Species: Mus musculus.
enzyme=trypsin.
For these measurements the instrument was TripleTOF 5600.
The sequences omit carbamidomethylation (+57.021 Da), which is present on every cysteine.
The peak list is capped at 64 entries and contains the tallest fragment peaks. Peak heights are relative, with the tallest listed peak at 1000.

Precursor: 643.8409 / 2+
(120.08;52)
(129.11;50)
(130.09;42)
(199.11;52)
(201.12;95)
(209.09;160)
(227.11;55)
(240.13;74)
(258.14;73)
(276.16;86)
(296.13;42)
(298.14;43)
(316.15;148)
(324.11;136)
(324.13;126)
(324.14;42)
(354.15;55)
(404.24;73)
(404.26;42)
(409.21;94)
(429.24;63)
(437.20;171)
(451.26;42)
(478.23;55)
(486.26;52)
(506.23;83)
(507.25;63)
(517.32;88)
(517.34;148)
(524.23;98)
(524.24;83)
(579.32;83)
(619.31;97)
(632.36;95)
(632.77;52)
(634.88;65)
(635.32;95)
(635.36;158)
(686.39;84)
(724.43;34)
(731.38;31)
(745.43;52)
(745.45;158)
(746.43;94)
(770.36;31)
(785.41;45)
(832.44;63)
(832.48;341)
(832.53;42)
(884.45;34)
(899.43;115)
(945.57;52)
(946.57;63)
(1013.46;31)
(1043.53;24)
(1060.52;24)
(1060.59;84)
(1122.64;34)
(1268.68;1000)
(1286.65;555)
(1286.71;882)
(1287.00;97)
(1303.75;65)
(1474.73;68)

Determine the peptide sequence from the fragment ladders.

At charge 2+, a precursor m/z of 643.8409 gives a neutral mass of 1285.667 Da.

y series, C-terminal residue first, counted from water plus a proton (19.018):
y2 276.16: +257.14 = a gap, perhaps E + K, or R + T
y3 404.24: +128.08 = K
y4 517.34: +113.10 = L/I
y5 632.36: +115.02 = D
y6 745.45: +113.09 = L/I
y7 832.48: +87.03 = S
y8 945.57: +113.09 = L/I
y9 1060.59: +115.02 = D
Subtract the last y ion from the whole peptide (MH+): 226.08 = a gap, perhaps E + P

b ladder from the N-terminus, baseline proton = 1.007:
b2 227.11: +226.10 = a gap, perhaps E + P
b 770.36: +543.25 = an unassigned stretch

These singly charged ions give only part of the sequence: <gap 226.10>DLSLDLK<gap 257.14>. Read L as L or I.

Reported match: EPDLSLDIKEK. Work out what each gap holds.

226.10 Da is EP, whose residues add up to 226.095.
257.14 Da is EK, whose residues add up to 257.138.
Whole peptide: calculated 1285.677 Da, measured 1285.667.

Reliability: high, 99%
Peak assignments:
276.16  y2
404.24  y3
517.34  y4
632.36  y5
745.45  y6
832.48  y7
945.57  y8
1060.59  y9
579.32  y10(2+)
227.11  b2
770.36  b7
258.14  y2-H2O
209.09  b2-H2O
324.11  b3-H2O
437.20  b4-H2O
524.23  b5-H2O
199.11  a2
316.15  DLS internal
429.24  DLSL internal